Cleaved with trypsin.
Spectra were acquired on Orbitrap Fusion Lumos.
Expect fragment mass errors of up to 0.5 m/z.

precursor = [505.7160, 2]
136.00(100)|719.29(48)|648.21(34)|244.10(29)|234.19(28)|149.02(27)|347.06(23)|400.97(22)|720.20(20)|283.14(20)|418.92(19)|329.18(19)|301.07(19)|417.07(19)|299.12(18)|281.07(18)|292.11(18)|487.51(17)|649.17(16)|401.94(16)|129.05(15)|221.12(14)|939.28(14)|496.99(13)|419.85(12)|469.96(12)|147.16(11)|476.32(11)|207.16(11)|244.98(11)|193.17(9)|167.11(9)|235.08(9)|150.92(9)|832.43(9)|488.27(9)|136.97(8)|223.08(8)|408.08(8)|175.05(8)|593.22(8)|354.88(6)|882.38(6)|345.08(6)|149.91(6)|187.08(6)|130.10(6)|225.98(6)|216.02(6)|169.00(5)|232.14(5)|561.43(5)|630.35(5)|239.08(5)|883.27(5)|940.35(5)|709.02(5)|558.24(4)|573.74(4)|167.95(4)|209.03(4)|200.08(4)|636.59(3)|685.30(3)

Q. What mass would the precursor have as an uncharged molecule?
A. Mass (neutral) 1009.417 Da, computed as (m/z − 1.00728) × 2.

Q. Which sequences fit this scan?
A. AGYAGEDCPK - 0.99

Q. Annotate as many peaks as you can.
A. 129.05 -> b2; 136.00 -> imm(Y); 147.16 -> y1; 244.10 -> y2; 292.11 -> b3; 329.18 -> y3-H2O; 345.08 -> b4-H2O; 347.06 -> y3; 630.35 -> y6-H2O; 648.21 -> y6; 649.17 -> y6 iso1; 719.29 -> y7; 720.20 -> y7 iso1; 882.38 -> y8; 939.28 -> y9; 940.35 -> y9 iso1

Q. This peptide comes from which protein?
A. Actin-like protein 6A (ACTL6A, O96019), residues 25 to 34; it is shared, with other genes numbering 1.